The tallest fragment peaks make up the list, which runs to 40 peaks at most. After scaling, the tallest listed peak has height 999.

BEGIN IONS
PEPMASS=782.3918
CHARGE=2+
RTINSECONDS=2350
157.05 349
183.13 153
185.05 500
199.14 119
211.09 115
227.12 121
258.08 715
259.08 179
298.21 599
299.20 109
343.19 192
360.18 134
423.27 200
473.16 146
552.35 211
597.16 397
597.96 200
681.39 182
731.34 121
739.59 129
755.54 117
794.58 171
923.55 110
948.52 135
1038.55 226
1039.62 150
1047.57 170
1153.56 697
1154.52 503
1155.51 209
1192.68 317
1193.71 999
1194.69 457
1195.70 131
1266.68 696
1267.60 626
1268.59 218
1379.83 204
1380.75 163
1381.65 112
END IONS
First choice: SPIIDDEIEEYLK, 99%
Mods: none | Molecular formula: C70H110N14O26 | Monoisotopic mass: 1562.7716 Da | Precursor error: -1.6 ppm | Intensity explained: 50% | Bonds covered: 9 of 12 | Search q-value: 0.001 | Precursor neutral mass: 1562.769 Da
Peak annotations:
| m/z | ion |
|---|---|
| 423.27 | y3 |
| 552.35 | y4 |
| 681.39 | y5 |
| 794.58 | y6 |
| 923.55 | y7 |
| 1038.55 | y8 |
| 1153.56 | y9 |
| 1266.68 | y10 |
| 1379.83 | y11 |
| 185.05 | b2 |
| 298.21 | b3 |
| 157.05 | a2 |
| 1039.62 | y8 M+1 |
| 1154.52 | y9 M+1 |
| 1267.60 | y10 M+1 |
| 1380.75 | y11 M+1 |

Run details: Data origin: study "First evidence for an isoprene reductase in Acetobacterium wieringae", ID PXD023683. Pooled cell aggregates bead-beaten, 30 kDa filter washed, FASP with DTT/iodoacetamide and trypsin; nanoLC C18 30 min gradient, Orbitrap Fusion Lumos positive ESI data-dependent acquisition, label-free. Recorded for this sample: organism: enrichment culture (Acetobacterium wieringae and Comamonas sp.); material: cells; medium: H2/bicarbonate minimal medium; treatment: no isoprene; time: 10 days. Protease: trypsin. Instrument: Orbitrap Fusion Lumos, HCD. Fragment masses are of low resolution, good to about 0.5 m/z.